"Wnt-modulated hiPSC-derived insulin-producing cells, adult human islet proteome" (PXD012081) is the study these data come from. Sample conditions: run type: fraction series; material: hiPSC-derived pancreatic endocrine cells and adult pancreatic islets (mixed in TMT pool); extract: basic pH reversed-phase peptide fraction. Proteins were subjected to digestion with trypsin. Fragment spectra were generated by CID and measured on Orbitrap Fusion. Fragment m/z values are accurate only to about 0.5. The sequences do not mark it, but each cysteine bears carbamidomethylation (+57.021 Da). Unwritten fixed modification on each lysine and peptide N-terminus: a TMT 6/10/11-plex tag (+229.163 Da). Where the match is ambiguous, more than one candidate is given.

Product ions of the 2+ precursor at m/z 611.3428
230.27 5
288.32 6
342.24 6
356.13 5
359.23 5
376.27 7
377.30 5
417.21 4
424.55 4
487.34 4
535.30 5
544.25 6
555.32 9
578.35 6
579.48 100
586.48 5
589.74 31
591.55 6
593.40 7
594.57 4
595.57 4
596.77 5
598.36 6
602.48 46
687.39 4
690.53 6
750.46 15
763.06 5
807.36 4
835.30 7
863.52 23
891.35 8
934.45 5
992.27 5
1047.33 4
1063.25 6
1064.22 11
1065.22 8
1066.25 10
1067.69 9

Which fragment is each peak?
359.23  y3 +PSR
586.48  y5 +NI
687.39  y6 +T
891.35  y8 +GF
535.30  b3 +TGF
750.46  b5 +TN
863.52  b6 +I
342.24  y3-NH3
602.48  parent-H2O^2

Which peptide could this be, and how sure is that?
TGFTNIPSR (confidence 99%)

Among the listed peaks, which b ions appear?
b3, b5 and b6.

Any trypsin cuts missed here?
Missed cleavages: none.

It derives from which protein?
Zinc transporter 6 (SLC30A6, Q6NXT4), residues 441 to 449.

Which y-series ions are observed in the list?
y3, y5, y6 and y8.